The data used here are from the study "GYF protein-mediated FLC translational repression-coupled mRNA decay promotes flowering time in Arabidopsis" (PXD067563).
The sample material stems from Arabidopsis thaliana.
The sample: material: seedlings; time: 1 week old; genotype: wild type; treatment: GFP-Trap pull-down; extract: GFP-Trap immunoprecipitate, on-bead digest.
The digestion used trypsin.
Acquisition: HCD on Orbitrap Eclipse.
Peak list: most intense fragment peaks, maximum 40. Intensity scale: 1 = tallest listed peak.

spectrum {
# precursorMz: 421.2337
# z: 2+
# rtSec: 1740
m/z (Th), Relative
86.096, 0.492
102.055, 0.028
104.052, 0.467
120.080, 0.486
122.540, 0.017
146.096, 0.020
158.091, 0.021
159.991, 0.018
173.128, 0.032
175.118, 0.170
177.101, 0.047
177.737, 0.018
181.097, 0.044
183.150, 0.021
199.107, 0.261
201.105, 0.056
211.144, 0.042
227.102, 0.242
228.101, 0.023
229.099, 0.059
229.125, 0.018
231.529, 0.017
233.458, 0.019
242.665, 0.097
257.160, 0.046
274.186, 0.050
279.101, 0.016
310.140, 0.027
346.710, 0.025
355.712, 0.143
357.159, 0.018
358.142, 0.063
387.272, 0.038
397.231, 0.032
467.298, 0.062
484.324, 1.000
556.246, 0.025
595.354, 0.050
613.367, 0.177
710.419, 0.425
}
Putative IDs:
* MPEPIVR (0.99)
Molecular formula: C37H64N10O10S; Calculated monoisotopic mass: 840.4528 Da; Precursor error: +0.1 ppm; Intensity explained: 82%; Cleavages seen: 6 of 6; Measured neutral mass: 840.453 Da; Residues whose order the peaks leave open: none
Identified fragments: {"484.324": "y4", "86.096": "immonium L/I", "104.052": "immonium M", "710.419": "y6", "199.107": "internal PE-CO", "227.102": "internal PE", "613.367": "y5", "175.118": "y1", "355.712": "y6++", "242.665": "y4++", "358.142": "b3", "467.298": "y4-NH3", "229.099": "b2", "201.105": "a2", "595.354": "y5-H2O", "274.186": "y2", "257.160": "y2-NH3", "211.144": "internal PI", "387.272": "y3", "102.055": "immonium E", "346.710": "y6-H2O++", "158.091": "y1-NH3", "183.150": "internal PI-CO"}